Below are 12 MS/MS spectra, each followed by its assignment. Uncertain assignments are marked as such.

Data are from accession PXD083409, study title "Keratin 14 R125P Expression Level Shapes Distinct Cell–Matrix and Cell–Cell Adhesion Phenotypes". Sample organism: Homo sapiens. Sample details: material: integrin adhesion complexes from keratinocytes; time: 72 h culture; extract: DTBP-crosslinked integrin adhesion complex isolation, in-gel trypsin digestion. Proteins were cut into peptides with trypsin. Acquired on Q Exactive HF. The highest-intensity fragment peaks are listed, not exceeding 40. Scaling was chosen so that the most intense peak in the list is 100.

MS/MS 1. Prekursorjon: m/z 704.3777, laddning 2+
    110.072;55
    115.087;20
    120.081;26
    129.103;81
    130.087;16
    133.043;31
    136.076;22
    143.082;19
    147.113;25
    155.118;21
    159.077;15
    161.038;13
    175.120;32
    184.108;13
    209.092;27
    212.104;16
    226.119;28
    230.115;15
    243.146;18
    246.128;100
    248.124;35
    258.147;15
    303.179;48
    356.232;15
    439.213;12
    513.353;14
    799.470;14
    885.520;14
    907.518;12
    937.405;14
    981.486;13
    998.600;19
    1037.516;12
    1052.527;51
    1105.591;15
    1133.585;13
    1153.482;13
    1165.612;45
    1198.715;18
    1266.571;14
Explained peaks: {"y1-H2O+": 129.10, "y1-NH3+": 130.09, "y1+": 147.11, "b2-NH3+": 226.12, "b2+": 243.15, "y2-NH3+": 258.15, "b3+": 356.23, "y8+": 981.49, "y9+": 1052.53, "a10+": 1105.59, "b10+": 1133.59, "y10+": 1165.61}
Call: NKLAELEEALQK with a sodium ion in place of a proton (+21.982 Da) (unlocalised)
Probability: 40%
Also possible: something else (confidence 60%)

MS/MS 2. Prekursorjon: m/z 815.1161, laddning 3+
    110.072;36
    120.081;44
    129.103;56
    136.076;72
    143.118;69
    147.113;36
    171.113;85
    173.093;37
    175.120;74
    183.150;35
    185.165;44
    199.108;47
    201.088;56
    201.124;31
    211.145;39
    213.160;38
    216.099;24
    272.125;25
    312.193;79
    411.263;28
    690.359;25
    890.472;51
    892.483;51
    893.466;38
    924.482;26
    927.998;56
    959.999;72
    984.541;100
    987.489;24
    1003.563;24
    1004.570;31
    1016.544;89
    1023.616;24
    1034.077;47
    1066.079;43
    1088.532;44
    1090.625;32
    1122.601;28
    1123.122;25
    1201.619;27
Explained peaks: {"a2+": 171.11, "y1+": 175.12, "b2+": 199.11, "b3+": 312.19, "b4+": 411.26, "y15-CH4SO++": 892.48, "y15++": 924.48, "y16-CH4SO++": 928.00, "y16++": 960.00, "y17-CH4SO++": 984.54, "y17++": 1016.54, "y18-CH4SO++": 1034.08, "y18++": 1066.08}
Call: TPLVLATQM(ox)SRPTIC(cam)QLLIDR selected as M+1
Probability: 85%
Also possible: something else (confidence 15%)
Calculated mass: 2441.3134 Da | Bonds covered: 6 of 20 | Organism: Homo sapiens

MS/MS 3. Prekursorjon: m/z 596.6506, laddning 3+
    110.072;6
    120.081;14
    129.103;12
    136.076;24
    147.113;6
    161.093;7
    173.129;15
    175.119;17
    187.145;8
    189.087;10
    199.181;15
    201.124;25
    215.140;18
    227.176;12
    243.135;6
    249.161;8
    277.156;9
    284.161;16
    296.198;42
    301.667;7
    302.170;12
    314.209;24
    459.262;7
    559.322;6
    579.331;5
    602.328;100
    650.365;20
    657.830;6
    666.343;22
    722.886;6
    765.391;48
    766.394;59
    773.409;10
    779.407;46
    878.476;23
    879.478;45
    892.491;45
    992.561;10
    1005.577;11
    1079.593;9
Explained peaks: {"imm(H)": 110.07, "imm(Y)": 136.08, "y1+": 175.12, "y5++": 301.67, "y5++ isotope": 302.17, "y5+": 602.33, "y6+": 765.39, "y6+ isotope": 766.39}
Call: MHERIVKQYQDAIR selected as M+1
Probability: 50%
Also possible: something else (confidence 50%)

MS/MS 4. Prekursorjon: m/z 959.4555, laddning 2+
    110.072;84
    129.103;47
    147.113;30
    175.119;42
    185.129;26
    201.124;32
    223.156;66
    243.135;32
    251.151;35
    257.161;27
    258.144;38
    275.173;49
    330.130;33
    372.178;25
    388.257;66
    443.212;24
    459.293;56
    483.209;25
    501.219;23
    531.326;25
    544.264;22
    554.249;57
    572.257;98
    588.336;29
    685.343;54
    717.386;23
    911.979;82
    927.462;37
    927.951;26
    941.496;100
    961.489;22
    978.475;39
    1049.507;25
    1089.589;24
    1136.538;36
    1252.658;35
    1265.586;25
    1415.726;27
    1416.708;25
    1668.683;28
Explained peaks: {"imm(H)": 110.07, "y1+": 175.12, "b2+": 185.13, "y8+": 978.48, "y9+": 1049.51, "y10+": 1136.54, "y11+": 1265.59}
Call: LAESH(ox)VESASNMEQLTR
Probability: 35%
Also possible: something else (confidence 65%)

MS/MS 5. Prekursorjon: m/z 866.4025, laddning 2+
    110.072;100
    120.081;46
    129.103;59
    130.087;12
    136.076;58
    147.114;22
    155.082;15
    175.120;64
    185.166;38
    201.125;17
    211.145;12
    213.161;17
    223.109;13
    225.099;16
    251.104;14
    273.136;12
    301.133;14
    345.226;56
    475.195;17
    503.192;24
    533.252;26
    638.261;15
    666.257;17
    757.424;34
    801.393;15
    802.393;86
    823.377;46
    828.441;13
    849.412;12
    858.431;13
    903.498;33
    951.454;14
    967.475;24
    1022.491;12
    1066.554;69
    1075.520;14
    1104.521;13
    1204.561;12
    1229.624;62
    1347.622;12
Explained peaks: no assignments
Call: no reliable match

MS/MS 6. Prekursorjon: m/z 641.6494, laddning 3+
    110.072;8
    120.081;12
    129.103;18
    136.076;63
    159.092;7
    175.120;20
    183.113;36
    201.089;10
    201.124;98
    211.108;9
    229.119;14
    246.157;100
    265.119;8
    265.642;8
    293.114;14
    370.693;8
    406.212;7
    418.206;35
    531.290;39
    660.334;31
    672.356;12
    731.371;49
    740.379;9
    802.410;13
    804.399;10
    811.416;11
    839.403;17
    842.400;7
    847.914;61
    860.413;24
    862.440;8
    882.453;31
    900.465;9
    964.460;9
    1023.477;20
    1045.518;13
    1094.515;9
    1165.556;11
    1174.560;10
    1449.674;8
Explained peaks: {"imm(Y)": 136.08, "imm(W)": 159.09, "y1+": 175.12, "y2+": 246.16, "y11-H2O++": 660.33, "y6+": 731.37, "b15++": 839.40, "b11-H2O+": 1174.56}
Call: SASWPGKYDSLIQDQ(deam)AR
Probability: 20%
Also possible: SASWPGKYDSLIQ(deam)DQAR (confidence 5%); something else (confidence 75%)

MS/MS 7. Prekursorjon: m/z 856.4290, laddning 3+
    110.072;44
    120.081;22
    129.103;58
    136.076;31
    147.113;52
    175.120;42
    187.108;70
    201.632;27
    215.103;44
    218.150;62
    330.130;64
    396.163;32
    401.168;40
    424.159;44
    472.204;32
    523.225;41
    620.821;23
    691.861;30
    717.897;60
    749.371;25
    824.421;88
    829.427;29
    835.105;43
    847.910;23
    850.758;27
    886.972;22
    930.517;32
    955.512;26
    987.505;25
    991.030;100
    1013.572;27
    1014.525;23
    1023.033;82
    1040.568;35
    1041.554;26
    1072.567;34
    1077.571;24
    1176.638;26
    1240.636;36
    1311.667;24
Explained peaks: {"imm(H)": 110.07, "y1+": 175.12, "y3++": 201.63, "a4+": 396.16, "b4+": 424.16, "b5+": 523.23, "y15-H2O++": 829.43, "prec-NH3+++": 850.76, "y16++": 886.97, "y18-CH4SO++": 955.51, "y18++": 987.51, "y19-CH4SO++": 991.03, "y19-NH3++": 1014.53, "y19++": 1023.03, "y20-CH4SO++": 1040.57, "y20++": 1072.57}
Call: N(deam)GNHVANSPVSIM(ox)VVQSEIGDARR
Probability: 65%
Also possible: NGN(deam)HVANSPVSIM(ox)VVQSEIGDARR (confidence 15%); N(deam)GNHVANSP(ox)VSIMVVQSEIGDARR (confidence 5%); something else (confidence 15%)
The doubt is over which residue is modified.
Organism: Homo sapiens

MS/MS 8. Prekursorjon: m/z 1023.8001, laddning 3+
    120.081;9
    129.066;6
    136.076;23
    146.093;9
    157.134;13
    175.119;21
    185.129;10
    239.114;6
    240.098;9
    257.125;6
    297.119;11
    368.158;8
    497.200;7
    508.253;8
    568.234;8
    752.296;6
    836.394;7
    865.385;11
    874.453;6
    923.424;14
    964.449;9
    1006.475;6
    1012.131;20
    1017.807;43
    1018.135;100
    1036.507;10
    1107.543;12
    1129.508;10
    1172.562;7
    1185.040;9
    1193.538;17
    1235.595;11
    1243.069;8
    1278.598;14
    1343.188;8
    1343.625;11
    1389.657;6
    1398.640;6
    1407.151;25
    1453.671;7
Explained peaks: {"imm(F)": 120.08, "int GA": 129.07, "int LA-CO": 157.13, "y1+": 175.12, "int LA": 185.13, "b2-H2O+": 239.11, "b2-NH3+": 240.10, "b2+": 257.13, "b3-NH3+": 297.12, "b4-NH3+": 368.16, "b5-NH3+": 497.20, "y4+": 508.25, "b6-NH3+": 568.23, "y7+": 836.39, "y8+": 923.42, "prec-H2O+++": 1017.81, "prec-NH3+++": 1018.14, "y9+": 1036.51, "y10+": 1107.54, "y21++": 1129.51, "y22++": 1193.54, "y11+": 1235.60, "y23++": 1243.07, "y24++": 1278.60, "y27++": 1407.15}
Call: QQGAEAVQAQQLAEGASEQALSAQEGFER plus a calcium ion in place of two protons (+37.947 Da), site not determined
Probability: 40%
Also possible: something else (confidence 60%)

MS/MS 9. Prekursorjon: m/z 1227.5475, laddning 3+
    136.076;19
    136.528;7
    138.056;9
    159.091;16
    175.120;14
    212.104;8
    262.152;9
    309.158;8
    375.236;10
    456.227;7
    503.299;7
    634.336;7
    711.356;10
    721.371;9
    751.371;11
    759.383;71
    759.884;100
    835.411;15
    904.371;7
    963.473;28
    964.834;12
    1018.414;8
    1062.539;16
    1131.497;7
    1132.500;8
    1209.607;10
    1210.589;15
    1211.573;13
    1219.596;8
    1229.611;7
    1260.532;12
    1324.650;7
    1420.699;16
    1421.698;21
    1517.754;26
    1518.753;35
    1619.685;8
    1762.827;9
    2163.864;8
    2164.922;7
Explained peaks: {"imm(Y)": 136.08, "imm(W)": 159.09, "y1+": 175.12, "int PN": 212.10, "y2+": 262.15, "y5-NH3++": 309.16, "y3+": 375.24, "int PPNF": 456.23, "y4+": 503.30, "y5+": 634.34, "y6+": 721.37, "y13++": 759.38, "y13++ isotope": 759.88, "y7+": 835.41, "b7+": 904.37, "y8+": 963.47, "b8+": 1018.41, "y9+": 1062.54, "b9+": 1131.50, "b9+ isotope": 1132.50, "y10+": 1209.61, "b10+": 1260.53, "y12+": 1420.70, "y12+ isotope": 1421.70, "y13+": 1517.75, "y13+ isotope": 1518.75}
Call: GGYYYYHNLETQEGGWDEPPNFVQNSMQLSR selected as M+1
Probability: 70%
Also possible: GGYYYYHNLETQ(deam)EGGWDEPPNFVQNSMQLSR (confidence 10%); GGYYYYHNLETQEGGWDEPPN(deam)FVQNSMQLSR (confidence 5%)
Organism: Homo sapiens

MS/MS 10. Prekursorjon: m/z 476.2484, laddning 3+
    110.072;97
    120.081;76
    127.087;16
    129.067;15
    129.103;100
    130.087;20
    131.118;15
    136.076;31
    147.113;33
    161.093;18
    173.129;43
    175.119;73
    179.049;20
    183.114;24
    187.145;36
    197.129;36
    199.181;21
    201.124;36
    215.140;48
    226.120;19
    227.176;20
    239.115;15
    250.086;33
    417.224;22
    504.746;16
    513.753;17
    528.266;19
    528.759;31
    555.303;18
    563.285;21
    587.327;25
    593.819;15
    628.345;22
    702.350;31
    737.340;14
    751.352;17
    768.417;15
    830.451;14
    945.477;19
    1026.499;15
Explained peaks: {"imm(H)": 110.07, "a2+": 161.09, "y1+": 175.12, "y8-H2O++": 504.75, "y8++": 513.75, "y9++": 563.29, "y6+": 768.42, "y8+": 1026.50}
Call: TSLVEEAEK(cam)HAR
Probability: 20%
Also possible: TSLVEEAEKH(cam)AR (confidence 15%); something else (confidence 65%)
The doubt is over which residue is modified.

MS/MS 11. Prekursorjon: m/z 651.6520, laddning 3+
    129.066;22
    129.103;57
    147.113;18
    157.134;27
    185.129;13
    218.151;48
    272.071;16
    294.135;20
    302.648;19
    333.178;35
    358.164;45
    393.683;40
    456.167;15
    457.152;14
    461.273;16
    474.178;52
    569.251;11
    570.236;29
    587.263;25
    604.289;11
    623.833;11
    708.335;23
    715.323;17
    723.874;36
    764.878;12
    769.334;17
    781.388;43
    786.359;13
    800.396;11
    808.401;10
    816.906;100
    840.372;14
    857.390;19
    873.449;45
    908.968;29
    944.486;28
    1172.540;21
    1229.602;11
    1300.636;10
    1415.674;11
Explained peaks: {"b13++": 708.34, "y6+": 769.33, "b7-NH3+": 781.39, "y7+": 840.37, "b13+": 1415.67}
Call: IQGQNKEMLAAAC(cam)QMFL
Probability: 40%
Also possible: something else (confidence 60%)

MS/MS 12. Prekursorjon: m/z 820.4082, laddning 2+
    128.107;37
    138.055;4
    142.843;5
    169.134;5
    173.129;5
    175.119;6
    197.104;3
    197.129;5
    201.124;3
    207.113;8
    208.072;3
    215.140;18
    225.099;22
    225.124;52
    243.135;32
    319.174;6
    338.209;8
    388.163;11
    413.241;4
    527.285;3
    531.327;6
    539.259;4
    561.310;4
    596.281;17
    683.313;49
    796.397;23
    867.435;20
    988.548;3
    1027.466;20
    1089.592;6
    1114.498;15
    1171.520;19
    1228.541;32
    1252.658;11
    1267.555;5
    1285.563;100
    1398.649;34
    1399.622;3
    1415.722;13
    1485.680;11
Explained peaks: {"a2+": 197.10, "b2+": 225.10, "b3+": 388.16, "y4+": 531.33, "y8+": 988.55, "y9+": 1089.59, "y10+": 1252.66, "y11+": 1415.72}
Call: SHYYTTIQDLRDK
Probability: 85%
Also possible: something else (confidence 15%)
Calculated mass: 1638.8002 Da | Precursor error: +1.0 ppm | Bonds covered: 5 of 12 | Organism: Homo sapiens